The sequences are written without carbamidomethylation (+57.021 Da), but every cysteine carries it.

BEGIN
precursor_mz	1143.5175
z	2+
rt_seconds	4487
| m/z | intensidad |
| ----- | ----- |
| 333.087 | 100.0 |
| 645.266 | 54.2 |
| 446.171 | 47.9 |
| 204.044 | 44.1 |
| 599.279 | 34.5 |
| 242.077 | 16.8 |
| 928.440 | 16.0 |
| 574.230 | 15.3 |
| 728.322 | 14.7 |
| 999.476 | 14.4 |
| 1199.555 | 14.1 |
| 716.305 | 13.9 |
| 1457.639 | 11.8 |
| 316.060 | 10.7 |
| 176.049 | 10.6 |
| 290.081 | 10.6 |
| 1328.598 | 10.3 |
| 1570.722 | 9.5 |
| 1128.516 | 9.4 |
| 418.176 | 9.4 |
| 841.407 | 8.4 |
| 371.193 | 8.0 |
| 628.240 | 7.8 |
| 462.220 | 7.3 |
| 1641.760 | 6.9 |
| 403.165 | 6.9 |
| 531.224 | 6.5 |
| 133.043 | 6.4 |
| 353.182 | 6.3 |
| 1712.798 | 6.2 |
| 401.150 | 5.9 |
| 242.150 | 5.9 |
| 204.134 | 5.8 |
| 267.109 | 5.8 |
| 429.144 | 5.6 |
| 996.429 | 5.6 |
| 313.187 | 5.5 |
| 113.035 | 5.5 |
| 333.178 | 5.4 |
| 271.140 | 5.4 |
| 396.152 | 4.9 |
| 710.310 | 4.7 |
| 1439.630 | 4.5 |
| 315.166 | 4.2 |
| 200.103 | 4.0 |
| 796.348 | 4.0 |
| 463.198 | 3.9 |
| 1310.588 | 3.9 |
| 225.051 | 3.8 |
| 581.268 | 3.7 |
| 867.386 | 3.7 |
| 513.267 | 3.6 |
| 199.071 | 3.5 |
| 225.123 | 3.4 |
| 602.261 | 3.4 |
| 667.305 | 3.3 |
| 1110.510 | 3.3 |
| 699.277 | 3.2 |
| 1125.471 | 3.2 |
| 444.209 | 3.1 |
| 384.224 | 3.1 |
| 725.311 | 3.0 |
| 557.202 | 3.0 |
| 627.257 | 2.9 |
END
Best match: [Carbamyl]-CEIQAALEEAEASLEHEEGK
P(correct): 50%
Not ruled out: [Carbamyl]-CELQAALEEAEASLEHEEGK - 50%
Measured neutral mass: 2285.020 Da
Fragment assignments, taking the likeliest candidate:
- 133.04: immonium C(cam)
- 176.05: a1
- 200.10: int(QA)
- 204.04: b1
- 204.13: y2
- 242.15: int(IQ)
- 267.11: int(EH)
- 271.14: int(QAA)
- 313.19: int(IQA)
- 315.17: y3-H2O
- 333.09: b2
- 333.18: y3
- 353.18: int(EIQ-H2O)
- 371.19: int(EIQ)
- 384.22: int(IQAA)
- 396.15: int(EHE)
- 418.18: a3
- 444.21: y4-H2O
- 446.17: b3
- 462.22: y4
- 557.20: b4-NH3
- 574.23: b4
- 581.27: y5-H2O
- 599.28: y5
- 627.26: b5-H2O
- 628.24: b5-NH3
- 645.27: b5
- 699.28: b6-NH3
- 710.31: y6-H2O
- 716.31: b6
- 728.32: y6
- 841.41: y7
- 928.44: y8
- 999.48: y9
- 1110.51: y10-H2O
- 1128.52: y10
- 1199.56: y11
- 1310.59: y12-H2O
- 1328.60: y12
- 1439.63: y13-H2O
- 1457.64: y13
- 1570.72: y14
- 1641.76: y15
- 1712.80: y16

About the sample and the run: Biological source: Homo sapiens. Recorded for this sample: clinical group: histologically normal; time: adult; material: esophagus; extract: basic reversed-phase peptide fractionation; method: basic reversed-phase fractionation, LTQ Orbitrap Velos; fraction: 12. Protease: trypsin. Fragmentation type: HCD.